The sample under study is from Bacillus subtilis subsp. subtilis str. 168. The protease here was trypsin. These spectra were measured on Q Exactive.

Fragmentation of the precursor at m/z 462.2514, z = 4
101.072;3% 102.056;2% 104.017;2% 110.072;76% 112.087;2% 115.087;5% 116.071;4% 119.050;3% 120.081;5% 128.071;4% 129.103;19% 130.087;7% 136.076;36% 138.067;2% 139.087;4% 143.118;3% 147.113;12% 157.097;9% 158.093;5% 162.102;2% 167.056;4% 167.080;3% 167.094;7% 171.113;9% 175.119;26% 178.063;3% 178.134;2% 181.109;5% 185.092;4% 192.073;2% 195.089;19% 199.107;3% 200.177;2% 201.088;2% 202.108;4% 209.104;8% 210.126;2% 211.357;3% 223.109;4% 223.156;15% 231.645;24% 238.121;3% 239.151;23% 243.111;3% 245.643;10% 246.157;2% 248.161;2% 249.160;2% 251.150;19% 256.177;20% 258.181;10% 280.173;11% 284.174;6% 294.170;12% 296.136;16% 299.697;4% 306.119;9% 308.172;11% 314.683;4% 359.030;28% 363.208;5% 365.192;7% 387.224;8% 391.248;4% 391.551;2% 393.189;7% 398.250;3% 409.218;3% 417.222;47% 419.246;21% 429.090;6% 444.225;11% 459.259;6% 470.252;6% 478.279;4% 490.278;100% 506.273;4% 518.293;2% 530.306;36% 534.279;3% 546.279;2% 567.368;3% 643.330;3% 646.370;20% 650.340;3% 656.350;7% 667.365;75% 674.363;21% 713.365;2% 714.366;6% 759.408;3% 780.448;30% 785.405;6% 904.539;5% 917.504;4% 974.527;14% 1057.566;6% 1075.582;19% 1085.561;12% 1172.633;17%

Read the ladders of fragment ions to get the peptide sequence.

Precursor m/z 462.2514, charge 4+, neutral mass 1844.976 Da.

Stepping through the y ions from the C-terminus, beginning from water plus a proton (19.018):
y1 175.119: +156.101 = R
y2 246.157: +71.038 = A
y4 417.222: +171.065 = possibly G + N (order not shown)
y5 530.306: +113.084 = L/I
y6 667.365: +137.059 = H
y7 780.448: +113.083 = L/I
y8 917.504: +137.056 = H
y9 974.527: +57.023 = G
y10 1075.582: +101.055 = T
y11 1172.633: +97.051 = P
Whole peptide (MH+) minus the last y ion: 673.35 = a stretch that the mass alone does not identify

Take a proton (1.007) as the start and read the b series from the N-terminus:
b2 256.177: +255.170 = possibly R + V (order not shown)
b3 419.246: +163.069 = Y
b4 490.278: +71.032 = A
b6 674.363: +184.085 = possibly P + S (order not shown)

Partial sequence: (255.170 Da)YA(184.085 Da)PTGHLHL(171.065 Da)AR. Mass does not tell L from I, so L stands for either.

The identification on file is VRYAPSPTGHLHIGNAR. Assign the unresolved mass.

Gap 255.170 -> VR (255.170)
Gap 184.085 -> PS (184.085)
Gap 171.065 -> GN (171.064)
Total: 1844.976 Da calculated, 1844.976 Da from the precursor.

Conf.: 99%
Labelled peaks:
110.072: imm. H
112.087: imm. R-NH3
136.076: imm. Y
143.118: internal-IG-CO
157.097: internal-PS-CO
158.093: y1-NH3
167.080: internal-PS-H2O
167.094: internal-GH-CO
171.113: internal-IG
175.119: y1
185.092: internal-PS
195.089: internal-GH
199.107: internal-PT
210.126: b3^2
223.156: internal-HL-CO
239.151: b2-NH3
243.111: internal-GNA
245.643: b4^2
246.157: y2
251.150: internal-HL
256.177: b2
294.170: b5^2
296.136: internal-TGH
308.172: internal-GHL
391.248: a3
391.551: y11^3
393.189: internal-PTGH
409.218: internal-TGHL
417.222: y4
419.246: b3
459.259: y8^2
490.278: b4
506.273: internal-PTGHL
530.306: y5
534.279: b15^3
643.330: internal-PTGHLH
646.370: a6
650.340: y6-NH3
656.350: b6-H2O
667.365: y6
674.363: b6
780.448: y7
917.504: y8
974.527: y9
1057.566: y10-H2O
1075.582: y10
1172.633: y11